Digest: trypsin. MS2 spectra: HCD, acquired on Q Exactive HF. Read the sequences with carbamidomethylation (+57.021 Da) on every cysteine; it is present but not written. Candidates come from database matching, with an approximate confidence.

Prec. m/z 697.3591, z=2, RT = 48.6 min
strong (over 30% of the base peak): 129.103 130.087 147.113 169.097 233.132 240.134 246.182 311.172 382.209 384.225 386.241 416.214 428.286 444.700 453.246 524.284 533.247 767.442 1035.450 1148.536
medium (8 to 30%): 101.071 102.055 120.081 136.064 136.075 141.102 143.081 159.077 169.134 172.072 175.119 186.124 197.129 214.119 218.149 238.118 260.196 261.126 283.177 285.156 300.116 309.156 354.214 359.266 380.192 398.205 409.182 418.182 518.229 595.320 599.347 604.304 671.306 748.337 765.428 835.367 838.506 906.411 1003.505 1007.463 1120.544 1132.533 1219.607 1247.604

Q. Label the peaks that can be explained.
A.
* 101.071 = imm Q
* 102.055 = imm E
* 120.081 = imm F
* 129.103 = y1-H2O
* 130.087 = y1-NH3
* 147.113 = y1
* 246.182 = y2
* 359.266 = y3
* 409.182 = b7-H2O++
* 444.700 = b8-H2O++
* 518.229 = b9++
* 533.247 = b4
* 748.337 = b6
* 835.367 = b7
* 906.411 = b8
* 1035.450 = b9
* 1120.544 = a10
* 1148.536 = b10
* 1219.607 = y11-H2O
* 1247.604 = b11

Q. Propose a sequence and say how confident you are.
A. RNFDSQSAELVK
Posterior probability: 99%

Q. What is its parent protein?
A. DUF148 domain-containing protein (CELE_Y47G6A.15, Q65XX4, Caenorhabditis elegans), residues 93 to 104.

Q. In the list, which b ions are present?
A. b4, b6, b7, b8, b9, b10 and b11.

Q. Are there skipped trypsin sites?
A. After R1; 1 in total.

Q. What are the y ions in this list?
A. y1, y2 and y3.